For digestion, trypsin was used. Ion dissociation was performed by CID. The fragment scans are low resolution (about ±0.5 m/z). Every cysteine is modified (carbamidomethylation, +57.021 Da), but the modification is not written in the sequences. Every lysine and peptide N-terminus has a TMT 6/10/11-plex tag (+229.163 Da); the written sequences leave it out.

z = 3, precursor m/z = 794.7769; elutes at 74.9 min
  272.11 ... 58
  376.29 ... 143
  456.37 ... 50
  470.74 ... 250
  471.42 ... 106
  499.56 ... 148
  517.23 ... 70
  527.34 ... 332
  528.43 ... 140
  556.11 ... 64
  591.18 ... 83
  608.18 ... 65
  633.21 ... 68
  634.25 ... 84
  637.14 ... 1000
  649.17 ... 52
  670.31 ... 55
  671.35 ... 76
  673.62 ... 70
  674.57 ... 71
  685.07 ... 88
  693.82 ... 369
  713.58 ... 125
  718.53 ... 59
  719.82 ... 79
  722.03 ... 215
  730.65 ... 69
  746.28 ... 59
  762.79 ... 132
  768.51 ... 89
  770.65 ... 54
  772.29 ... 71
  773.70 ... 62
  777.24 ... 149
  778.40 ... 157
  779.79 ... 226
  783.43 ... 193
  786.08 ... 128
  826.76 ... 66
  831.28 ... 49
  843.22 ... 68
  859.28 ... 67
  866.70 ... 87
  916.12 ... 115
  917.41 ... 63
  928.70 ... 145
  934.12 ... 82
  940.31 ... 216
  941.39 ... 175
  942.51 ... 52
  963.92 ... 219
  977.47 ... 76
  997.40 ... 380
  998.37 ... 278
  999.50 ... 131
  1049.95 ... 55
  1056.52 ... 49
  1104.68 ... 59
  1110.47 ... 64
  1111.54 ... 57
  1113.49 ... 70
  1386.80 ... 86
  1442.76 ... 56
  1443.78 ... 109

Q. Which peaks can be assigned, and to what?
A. 272.11: y2 +PR, 517.23: y5 +SGT, 746.28: y7 +TQ, 843.22: y8 +P, 940.31: y9 +P, 470.74: y9^2+, 997.40: y10 +G, 499.56: y10^2+, 1110.47: y11 +L, 831.28: y16^2+, 928.70: y18^2+ +PP, 963.92: y19^2+ +A, 456.37: b2 +LL, 527.34: b3 +A, 778.40: b6 +PPG, 637.14: b10^2+, 693.82: b11^2+ +L, 1442.76: b12 +G, 722.03: b12^2+, 770.65: b13^2+ +P, 1104.68: b20^2+, 528.43: b3 M+1, 998.37: y10 M+1, 1111.54: y11 M+1

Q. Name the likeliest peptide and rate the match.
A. LLAPPGPPNWLGPPTQSGTPR [99%]